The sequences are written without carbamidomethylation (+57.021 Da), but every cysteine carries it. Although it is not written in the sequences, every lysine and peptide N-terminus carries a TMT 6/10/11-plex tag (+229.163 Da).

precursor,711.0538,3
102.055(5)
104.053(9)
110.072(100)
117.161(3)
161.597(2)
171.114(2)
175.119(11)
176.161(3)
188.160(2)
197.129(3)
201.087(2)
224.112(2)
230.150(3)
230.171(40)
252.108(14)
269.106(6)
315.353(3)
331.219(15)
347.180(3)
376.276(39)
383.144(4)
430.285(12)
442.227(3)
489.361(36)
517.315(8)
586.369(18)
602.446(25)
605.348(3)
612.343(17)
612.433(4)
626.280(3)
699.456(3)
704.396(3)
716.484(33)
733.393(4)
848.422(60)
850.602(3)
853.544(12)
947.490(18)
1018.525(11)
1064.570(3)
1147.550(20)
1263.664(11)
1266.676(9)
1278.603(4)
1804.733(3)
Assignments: 376.28 [y1 +K] | 489.36 [y2 +L] | 602.45 [y3 +I] | 716.48 [y4 +N] | 853.54 [y5 +H] | 331.22 [b1 +T] | 430.29 [b2 +V] | 517.32 [b3 +S] | 733.39 [b5 +SE] | 848.42 [b6 +D] | 947.49 [b7 +V] | 1018.53 [b8 +A] | 1147.55 [b9 +E] | 1278.60 [b10 +M] | 699.46 [y4-NH3] | 171.11 [internal VA] | 201.09 [internal AE] | 252.11 [internal HN] | 269.11 [internal MH] | 102.06 [imm E] | 104.05 [imm M] | 110.07 [imm H] | 230.17 [cleaved tag]
What it could be:
1) TVSSEDVAEMHNILK: confident, 99%
Elemental formula: C86[13C]8H157N21[15N]2O30S
Monoisotopic mass: 2130.1396 Da
Precursor error: -0.0 ppm
Intensity explained: 80%
Bond coverage: 13 of 14
Source protein: Phosphatidylinositol 5-phosphate 4-kinase type-2 beta (PIP4K2B, P78356)
Position in protein: 151-165
Species: Homo sapiens
Order not shown by the fragments: S4-E5

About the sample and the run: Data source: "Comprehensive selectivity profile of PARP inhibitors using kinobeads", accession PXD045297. Sample organism: Homo sapiens. Sample conditions: material: lysate mix of HEK293, K-562, HepG2 cells and placenta; method: kinobeads pull-down, TMT labelled. The protein sample was treated with trypsin for digestion.